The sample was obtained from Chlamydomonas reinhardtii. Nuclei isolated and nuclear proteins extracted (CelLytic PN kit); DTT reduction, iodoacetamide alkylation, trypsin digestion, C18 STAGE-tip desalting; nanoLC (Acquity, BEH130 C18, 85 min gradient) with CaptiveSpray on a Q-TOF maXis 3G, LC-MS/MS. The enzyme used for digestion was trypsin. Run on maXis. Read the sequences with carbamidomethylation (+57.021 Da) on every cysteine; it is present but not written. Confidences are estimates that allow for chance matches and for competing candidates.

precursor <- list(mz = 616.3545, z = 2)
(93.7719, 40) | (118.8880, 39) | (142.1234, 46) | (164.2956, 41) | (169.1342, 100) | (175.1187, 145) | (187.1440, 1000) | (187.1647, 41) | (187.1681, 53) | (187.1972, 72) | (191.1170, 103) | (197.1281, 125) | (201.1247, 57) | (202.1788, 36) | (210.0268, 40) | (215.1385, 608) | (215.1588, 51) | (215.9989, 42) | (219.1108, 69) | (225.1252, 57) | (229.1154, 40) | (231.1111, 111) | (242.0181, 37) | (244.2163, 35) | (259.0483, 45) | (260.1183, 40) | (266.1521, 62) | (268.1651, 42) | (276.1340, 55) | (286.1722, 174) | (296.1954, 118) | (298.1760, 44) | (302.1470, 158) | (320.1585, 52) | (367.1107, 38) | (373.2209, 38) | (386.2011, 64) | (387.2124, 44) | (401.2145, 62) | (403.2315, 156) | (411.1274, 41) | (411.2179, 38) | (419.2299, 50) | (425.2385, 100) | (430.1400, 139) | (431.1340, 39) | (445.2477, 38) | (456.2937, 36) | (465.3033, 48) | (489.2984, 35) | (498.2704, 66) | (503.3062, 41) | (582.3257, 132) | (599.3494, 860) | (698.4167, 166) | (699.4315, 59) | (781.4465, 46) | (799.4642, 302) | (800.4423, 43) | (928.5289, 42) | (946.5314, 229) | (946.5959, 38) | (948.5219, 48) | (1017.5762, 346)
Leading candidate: TLAFTVPVVER
How sure: 0.99
PTMs: none
Chemical formula: C57H94N14O16
Explained intensity: 72%
Backbone bonds with an ion: 7 of 10
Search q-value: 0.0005
Precursor neutral mass: 1230.694 Da
Order not fixed by the main ion series: T1-L2, P7-V8, V9-E10
Matched peaks: y1 (175.1187), a2 (187.1440), internal AF-CO (191.1170), b2-H2O (197.1281), internal TV (201.1247), b2 (215.1385), internal AF (219.1108), internal VE (229.1154), b3-H2O (268.1651), b3 (286.1722), internal VPV (296.1954), internal TVP (298.1760), internal AFT-H2O (302.1470), internal AFT (320.1585), y3-NH3 (386.2011), y3 (403.2315), internal AFTV (419.2299), internal PVVE (425.2385), y5-NH3 (582.3257), y5 (599.3494), y6 (698.4167), y7 (799.4642), y8-H2O (928.5289), y8 (946.5314), y9 (1017.5762)